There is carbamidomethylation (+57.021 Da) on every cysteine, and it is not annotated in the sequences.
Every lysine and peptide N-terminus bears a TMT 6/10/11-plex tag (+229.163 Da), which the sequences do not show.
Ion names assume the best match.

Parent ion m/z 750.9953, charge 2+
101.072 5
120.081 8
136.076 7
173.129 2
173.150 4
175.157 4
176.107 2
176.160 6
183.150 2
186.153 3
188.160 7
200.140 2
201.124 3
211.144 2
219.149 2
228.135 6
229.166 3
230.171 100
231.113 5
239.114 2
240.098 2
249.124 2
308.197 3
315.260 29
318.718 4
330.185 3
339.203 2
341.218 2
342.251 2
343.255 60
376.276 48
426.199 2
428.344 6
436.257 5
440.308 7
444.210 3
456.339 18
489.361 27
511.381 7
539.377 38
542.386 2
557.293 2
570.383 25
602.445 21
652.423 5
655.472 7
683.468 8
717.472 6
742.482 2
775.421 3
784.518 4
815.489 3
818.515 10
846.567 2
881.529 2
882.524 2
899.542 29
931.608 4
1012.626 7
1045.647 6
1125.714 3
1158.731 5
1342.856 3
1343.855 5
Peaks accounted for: y1+ = 376.276 | y2+ = 489.361 | y3+ = 602.445 | y4+ = 717.472 | y5+ = 818.515 | y6+ = 931.608 | y7+ = 1045.647 | y8+ = 1158.731 | b1+ = 343.255 | b2+ = 456.339 | b3+ = 570.383 | b4+ = 683.468 | b5+ = 784.518 | b6+ = 899.542 | b7+ = 1012.626 | b8+ = 1125.714 | b6-H2O+ = 881.529 | a1+ = 315.260 | a2+ = 428.344 | a3+ = 542.386 | a4+ = 655.472 | precursor-NH3++ = 742.482 | internal IN-CO = 200.140 | internal IN = 228.135 | internal INL = 341.218 | internal NLTD = 444.210 | cleaved tag = 230.171
What it could be:
#1 LINLTDILK | 99%
PTMs: only the fixed ones; Chemical formula: C64[13C]8H127N13[15N]2O18; Theoretical neutral mass: 1499.9693 Da; Precursor error: +4.5 ppm; Bonds covered: 8 of 8; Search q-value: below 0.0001; Species: Mus musculus; Order not shown by the fragments: none

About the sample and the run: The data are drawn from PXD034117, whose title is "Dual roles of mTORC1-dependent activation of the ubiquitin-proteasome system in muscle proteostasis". Sample source (organism): Mus musculus. Conditions of this sample: material: skeletal muscle. Enzyme: trypsin. The instrument in this experiment was Q Exactive HF.